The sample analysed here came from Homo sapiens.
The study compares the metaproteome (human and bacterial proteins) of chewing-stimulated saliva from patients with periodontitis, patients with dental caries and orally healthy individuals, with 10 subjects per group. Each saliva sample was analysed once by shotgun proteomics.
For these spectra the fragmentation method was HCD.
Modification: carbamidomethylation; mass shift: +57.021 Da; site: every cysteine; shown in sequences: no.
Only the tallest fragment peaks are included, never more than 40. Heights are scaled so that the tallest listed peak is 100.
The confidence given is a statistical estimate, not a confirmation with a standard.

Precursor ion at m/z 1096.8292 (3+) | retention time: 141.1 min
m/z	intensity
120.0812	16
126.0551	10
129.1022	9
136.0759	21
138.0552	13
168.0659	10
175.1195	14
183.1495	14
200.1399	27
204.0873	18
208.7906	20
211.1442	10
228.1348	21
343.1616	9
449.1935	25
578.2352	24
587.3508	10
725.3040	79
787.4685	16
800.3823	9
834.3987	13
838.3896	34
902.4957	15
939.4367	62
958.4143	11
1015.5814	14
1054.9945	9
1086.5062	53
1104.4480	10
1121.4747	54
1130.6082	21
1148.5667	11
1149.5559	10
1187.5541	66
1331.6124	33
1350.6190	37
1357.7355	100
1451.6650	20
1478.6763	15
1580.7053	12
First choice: KIEDENDNYPIFTEETYTFTIFENCR - secure
Elemental formula: C146H210N34O51S
Bonds covered: 15 of 25
Protein: Desmocollin-2 (DSC2, Q02487)
Residues: 232-257
Organism: Homo sapiens
Fragment assignments: 120.08 imm(F), 136.08 imm(Y), 175.12 y1, 183.15 int. PI-CO, 211.14 int. PI, 449.19 y3, 578.24 y4, 725.30 y5, 838.39 y6, 939.44 y7, 958.41 b8, 1086.51 y8, 1104.45 b9-NH3, 1121.47 b9, 1187.55 y9, 1331.61 b11, 1350.62 y10, 1451.67 y11, 1478.68 b12, 1580.71 y12